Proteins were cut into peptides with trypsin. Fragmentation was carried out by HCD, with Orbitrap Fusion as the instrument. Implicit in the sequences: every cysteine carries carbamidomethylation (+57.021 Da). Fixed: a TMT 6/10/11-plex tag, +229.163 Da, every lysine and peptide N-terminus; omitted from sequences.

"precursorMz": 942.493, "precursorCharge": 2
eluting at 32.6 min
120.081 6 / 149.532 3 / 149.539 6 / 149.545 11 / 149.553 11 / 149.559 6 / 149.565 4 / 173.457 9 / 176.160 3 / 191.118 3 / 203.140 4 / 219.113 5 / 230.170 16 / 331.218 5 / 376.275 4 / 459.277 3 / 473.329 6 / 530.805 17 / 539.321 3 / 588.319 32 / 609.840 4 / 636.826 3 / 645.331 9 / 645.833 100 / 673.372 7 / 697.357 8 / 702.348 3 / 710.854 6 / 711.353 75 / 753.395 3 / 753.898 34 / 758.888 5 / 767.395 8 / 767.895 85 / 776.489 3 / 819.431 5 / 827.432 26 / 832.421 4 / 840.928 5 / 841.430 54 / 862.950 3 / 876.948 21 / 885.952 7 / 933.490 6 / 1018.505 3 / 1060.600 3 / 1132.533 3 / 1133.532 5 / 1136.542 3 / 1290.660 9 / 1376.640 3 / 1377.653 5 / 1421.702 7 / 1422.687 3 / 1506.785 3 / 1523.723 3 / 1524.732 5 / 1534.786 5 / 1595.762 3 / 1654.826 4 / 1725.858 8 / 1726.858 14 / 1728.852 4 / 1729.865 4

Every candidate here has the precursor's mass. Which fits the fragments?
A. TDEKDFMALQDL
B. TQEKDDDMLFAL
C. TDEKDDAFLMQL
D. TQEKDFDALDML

B (TQEKDDDMLFAL). The matched b and y ions number 3 for A, 13 for B, 2 for C and 5 for D.

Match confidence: 99%
Assignments:
y2 +AL: 203.14
b1 +T: 331.22
b2 +Q: 459.28
b3 +E: 588.32
b5 +KD: 1060.60
b7 +DD: 1290.66
b7++: 645.83
b8 +M: 1421.70
b8++: 711.35
b9 +L: 1534.79
b9++: 767.90
b10++ +F: 841.43
b11++ +A: 876.95
b7-H2O++: 636.83
b8-H2O++: 702.35
b9-H2O++: 758.89
b10-H2O++: 832.42
a9: 1506.79
precursor-H2O++: 933.49
internal FA-CO: 191.12
internal FA: 219.11
imm F: 120.08
intact tag: 230.17